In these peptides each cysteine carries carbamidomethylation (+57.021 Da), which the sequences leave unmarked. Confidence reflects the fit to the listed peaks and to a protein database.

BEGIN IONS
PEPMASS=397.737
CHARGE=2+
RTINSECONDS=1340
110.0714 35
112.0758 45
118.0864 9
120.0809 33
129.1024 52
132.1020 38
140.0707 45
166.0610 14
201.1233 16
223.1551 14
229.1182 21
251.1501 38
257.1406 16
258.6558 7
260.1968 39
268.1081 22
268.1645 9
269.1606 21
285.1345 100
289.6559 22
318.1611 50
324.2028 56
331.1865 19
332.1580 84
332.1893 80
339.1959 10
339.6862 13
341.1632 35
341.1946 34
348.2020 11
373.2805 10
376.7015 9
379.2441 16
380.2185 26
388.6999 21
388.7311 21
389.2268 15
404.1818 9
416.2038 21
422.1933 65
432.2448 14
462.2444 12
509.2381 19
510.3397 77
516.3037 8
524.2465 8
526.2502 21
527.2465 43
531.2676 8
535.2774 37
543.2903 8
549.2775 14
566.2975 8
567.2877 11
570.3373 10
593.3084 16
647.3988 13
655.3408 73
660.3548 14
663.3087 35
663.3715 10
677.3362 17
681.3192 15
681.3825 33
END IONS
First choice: FHHIKI (99%)
Formula: C39H59N11O7
Calculated mass: 793.4599 Da
Explained intensity: 39%
Annotated peaks: y1 +I (132.1020), y2 +K (260.1968), y3 +I (373.2805), y4 +H (510.3397), y5 +H (647.3988), y5++ (324.2028), b2 +FH (285.1345), b3 +H (422.1933), b4 +I (535.2774), b5 +K (663.3715), b5++ (332.1893), b3-H2O (404.1818), a2 (257.1406), precursor-H2O++ (388.7311), precursor-NH3++ (389.2268), int(HIK) (379.2441), int(HHIK) (516.3037), immonium H (110.0714), immonium F (120.0809)

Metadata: Sample conditions: run type: standard. Fragmentation technique: HCD. The peptides are synthetic standards.